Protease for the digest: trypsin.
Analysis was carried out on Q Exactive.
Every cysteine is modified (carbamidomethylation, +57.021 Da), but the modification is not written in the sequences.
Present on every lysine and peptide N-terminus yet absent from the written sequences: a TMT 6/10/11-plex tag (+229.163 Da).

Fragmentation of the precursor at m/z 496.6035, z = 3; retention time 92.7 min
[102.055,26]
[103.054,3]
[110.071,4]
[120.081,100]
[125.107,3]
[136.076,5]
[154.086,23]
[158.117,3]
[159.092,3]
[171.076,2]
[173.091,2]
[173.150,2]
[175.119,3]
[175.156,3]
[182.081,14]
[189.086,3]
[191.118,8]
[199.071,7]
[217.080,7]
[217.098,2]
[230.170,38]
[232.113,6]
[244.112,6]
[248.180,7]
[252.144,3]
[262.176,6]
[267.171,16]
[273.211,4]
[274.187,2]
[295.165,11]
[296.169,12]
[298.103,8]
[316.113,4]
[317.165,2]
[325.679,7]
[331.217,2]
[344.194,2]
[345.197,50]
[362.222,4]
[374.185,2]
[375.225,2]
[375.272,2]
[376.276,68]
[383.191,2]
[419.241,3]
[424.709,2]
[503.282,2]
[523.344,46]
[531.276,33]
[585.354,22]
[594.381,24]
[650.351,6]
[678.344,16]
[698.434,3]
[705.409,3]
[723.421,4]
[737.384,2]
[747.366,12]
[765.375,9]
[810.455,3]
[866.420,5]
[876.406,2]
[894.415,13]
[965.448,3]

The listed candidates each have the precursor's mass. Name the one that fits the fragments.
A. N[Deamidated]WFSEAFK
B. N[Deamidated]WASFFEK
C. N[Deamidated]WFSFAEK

A fits best. b and y ions that find a matching peak: 12 for A, 3 for B and 8 for C.

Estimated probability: 0.99
Fragment annotation: 376.276 (y1), 523.344 (y2), 262.176 (y2^2), 594.381 (y3), 723.421 (y4), 810.455 (y5), 345.197 (b1), 531.276 (b2), 678.344 (b3), 765.375 (b4), 894.415 (b5), 965.448 (b6), 705.409 (y4-H2O), 747.366 (b4-H2O), 876.406 (b5-H2O), 503.282 (a2), 650.351 (a3), 737.384 (a4), 866.420 (a5), 189.086 (int(SE-CO)), 199.071 (int(SE-H2O)), 217.080 (int(SE)), 102.055 (imm. E), 120.081 (imm. F), 159.092 (imm. W), 230.170 (tag ion)